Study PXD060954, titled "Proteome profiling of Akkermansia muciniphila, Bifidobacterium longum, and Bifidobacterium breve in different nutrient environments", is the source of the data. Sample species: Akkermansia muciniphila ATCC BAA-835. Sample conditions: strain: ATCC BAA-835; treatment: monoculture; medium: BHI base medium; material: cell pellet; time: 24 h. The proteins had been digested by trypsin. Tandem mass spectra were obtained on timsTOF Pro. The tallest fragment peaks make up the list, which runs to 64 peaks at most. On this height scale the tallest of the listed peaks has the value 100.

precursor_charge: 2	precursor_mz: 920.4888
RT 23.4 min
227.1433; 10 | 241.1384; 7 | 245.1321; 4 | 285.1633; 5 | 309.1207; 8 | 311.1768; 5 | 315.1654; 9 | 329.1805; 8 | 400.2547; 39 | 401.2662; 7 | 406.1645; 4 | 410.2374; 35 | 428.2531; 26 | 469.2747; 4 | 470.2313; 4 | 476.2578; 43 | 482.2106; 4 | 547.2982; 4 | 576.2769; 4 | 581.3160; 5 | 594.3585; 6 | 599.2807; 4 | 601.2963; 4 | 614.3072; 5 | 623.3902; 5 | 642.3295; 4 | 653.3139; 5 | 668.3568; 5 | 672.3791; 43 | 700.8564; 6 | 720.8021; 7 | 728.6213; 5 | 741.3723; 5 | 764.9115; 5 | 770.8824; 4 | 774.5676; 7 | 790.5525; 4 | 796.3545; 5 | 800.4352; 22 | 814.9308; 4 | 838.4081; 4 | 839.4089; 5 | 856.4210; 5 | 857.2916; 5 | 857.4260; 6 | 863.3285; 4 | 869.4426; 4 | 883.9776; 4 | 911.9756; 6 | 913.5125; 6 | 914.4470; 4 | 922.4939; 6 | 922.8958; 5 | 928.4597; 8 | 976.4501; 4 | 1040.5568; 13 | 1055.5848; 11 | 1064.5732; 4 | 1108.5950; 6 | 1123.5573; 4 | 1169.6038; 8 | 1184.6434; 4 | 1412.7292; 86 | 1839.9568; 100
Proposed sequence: GTVGLPMEAALQPVPGFR
Assignment confidence: very high
Elemental formula: C83H134N22O23S
Error: -4.5 ppm
Explained intensity: 50%
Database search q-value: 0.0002
From protein: Thiol:disulfide interchange protein-like protein (Amuc_0343, B2UMX6)
Measured neutral mass: 1838.963 Da
Cleavage: one end was not made by the enzyme
Residues the ladder does not order: G1-G4, P6-M7, P13-V14, P15-R18
Annotation: b4 at 315.1654 | a5 at 400.2547 | b5-H2O at 410.2374 | b5 at 428.2531 | y4 at 476.2578 | y6 at 672.3791 | y7 at 800.4352 | b9-H2O at 838.4081 | b9 at 856.4210 | precursor-NH3^2 at 911.9756 | y8 at 913.5125 | b11 at 1040.5568 | y10 at 1055.5848 | y11 at 1184.6434 | y13 at 1412.7292